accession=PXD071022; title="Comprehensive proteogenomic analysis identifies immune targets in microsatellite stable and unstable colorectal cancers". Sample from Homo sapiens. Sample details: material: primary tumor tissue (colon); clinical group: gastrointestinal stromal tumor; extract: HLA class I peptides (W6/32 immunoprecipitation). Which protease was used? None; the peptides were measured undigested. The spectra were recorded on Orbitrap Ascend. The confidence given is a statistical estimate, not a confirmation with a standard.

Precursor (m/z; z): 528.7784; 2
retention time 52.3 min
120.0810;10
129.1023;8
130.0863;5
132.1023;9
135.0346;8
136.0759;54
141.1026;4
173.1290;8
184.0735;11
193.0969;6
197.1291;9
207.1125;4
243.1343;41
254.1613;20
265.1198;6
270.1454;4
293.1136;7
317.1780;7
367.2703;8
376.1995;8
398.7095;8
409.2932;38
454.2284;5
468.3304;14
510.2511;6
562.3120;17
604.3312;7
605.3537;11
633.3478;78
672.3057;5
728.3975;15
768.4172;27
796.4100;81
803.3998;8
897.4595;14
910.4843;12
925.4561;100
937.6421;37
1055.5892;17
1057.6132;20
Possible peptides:
* RPPPNAYEL - confident
Mods: none; Theoretical neutral mass: 1055.5400 Da; Error: +2.1 ppm; Explained intensity: 65%; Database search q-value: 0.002; Organism: Homo sapiens
Peaks accounted for: 132.1023 (y1); 136.0759 (Y immonium); 243.1343 (y2-H2O); 254.1613 (b2); 265.1198 (int YE-CO); 293.1136 (int YE); 317.1780 (b6++); 398.7095 (b7++); 454.2284 (b8-H2O++); 562.3120 (b5); 605.3537 (a6); 633.3478 (b6); 768.4172 (a7); 796.4100 (b7); 803.3998 (y7); 897.4595 (a8); 925.4561 (b8)